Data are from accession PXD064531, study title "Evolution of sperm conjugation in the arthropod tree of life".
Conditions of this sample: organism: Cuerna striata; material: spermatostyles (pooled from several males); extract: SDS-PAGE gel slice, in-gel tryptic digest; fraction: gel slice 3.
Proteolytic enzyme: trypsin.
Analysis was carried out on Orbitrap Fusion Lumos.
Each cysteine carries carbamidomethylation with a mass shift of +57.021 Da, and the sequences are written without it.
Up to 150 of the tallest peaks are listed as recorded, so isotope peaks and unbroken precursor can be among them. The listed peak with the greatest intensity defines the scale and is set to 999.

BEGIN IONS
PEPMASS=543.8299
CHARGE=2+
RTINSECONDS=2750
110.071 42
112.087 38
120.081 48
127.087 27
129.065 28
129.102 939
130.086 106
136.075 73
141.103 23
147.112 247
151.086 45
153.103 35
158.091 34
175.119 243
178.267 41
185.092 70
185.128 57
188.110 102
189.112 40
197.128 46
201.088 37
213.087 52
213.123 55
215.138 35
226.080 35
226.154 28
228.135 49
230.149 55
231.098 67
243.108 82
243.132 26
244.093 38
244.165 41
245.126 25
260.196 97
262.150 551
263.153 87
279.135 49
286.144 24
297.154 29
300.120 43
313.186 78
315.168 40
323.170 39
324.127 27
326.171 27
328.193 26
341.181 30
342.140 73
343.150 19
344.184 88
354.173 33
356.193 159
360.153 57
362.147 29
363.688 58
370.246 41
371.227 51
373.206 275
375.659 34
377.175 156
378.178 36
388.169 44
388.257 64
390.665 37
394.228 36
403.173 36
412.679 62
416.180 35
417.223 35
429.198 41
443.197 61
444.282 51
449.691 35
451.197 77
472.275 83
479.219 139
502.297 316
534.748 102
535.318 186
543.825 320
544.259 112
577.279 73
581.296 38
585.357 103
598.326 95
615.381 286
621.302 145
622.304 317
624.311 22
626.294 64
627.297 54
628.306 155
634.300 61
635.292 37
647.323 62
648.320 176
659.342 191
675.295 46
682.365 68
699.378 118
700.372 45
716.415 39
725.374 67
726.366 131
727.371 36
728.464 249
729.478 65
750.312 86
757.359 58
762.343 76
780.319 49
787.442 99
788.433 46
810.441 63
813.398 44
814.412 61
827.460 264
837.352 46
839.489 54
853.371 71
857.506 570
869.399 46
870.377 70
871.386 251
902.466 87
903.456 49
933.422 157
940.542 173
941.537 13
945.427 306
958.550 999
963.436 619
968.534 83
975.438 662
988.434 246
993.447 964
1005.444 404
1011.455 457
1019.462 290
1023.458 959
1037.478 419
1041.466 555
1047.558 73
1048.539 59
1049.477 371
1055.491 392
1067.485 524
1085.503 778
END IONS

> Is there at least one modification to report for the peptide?
No, none to report.

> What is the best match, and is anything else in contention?
KTEIINQIK
Est. probability: 99%
Other possibilities: -

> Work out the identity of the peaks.
958.550 [y8] | 129.102 [y1-H2O] | 857.506 [y7] | 543.825 [precursor^2] | 502.297 [y4] | 615.381 [y5] | 827.460 [b7] | 728.464 [y6] | 147.112 [y1] | 535.318 [precursor-NH3^2] | 940.542 [b8] | 356.193 [int(INQ)] | 130.086 [y1-NH3] | 585.357 [b5] | 260.196 [y2] | 472.275 [b4] | 388.257 [y3] | 230.149 [b2] | 213.123 [b2-NH3] | 839.489 [y7-H2O] | 371.227 [y3-NH3] | 444.282 [a4] | 370.246 [y3-H2O] | 341.181 [b3-H2O]

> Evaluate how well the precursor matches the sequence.
Error +0.7 ppm vs. calculated m/z 543.8295.

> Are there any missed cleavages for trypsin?
1, namely after K1.

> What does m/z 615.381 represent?
Assignment for m/z 615.381: y5, i.e. the last 5 residues (INQIK), charge 1+.